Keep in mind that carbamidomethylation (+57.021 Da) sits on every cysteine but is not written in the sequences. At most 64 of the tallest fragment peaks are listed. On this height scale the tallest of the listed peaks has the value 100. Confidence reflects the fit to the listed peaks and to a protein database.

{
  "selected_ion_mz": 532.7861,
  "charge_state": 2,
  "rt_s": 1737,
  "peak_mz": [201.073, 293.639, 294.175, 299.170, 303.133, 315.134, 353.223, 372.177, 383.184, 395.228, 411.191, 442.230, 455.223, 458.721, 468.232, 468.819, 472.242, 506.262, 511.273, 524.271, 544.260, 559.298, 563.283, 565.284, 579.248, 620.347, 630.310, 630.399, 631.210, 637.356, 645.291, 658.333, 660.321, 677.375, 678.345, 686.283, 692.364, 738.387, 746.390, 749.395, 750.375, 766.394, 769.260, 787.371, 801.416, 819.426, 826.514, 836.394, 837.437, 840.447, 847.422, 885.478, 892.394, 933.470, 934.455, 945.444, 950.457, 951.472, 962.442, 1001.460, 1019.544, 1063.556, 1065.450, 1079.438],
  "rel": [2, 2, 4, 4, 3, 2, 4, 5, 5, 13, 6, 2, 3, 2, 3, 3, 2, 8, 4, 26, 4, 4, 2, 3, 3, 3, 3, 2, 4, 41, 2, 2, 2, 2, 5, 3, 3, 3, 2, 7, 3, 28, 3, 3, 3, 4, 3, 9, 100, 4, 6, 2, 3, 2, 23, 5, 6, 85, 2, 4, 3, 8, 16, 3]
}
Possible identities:
1. INAEIETFK (near certain)
Mods: none | Molecular formula: C48H77N11O16 | Monoisotopic mass: 1063.5550 Da | Stretches of unproven order: T7-K9
Assignments:
| m/z | ion |
|---|---|
| 837.437 | y7 |
| 951.472 | y8 |
| 637.356 | y5 |
| 766.394 | y6 |
| 524.271 | y4 |
| 934.455 | y8-NH3 |
| 395.228 | y3 |
| 506.262 | y4-H2O |
| 411.191 | b4-NH3 |
| 372.177 | int. EIE |
| 819.426 | y7-H2O |
| 299.170 | b3 |
| 933.470 | y8-H2O |

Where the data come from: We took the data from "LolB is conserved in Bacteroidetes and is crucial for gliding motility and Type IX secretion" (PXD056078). The analysed material came from Flavobacterium johnsoniae. Protein digestion was performed with trypsin. Instrument: timsTOF Pro.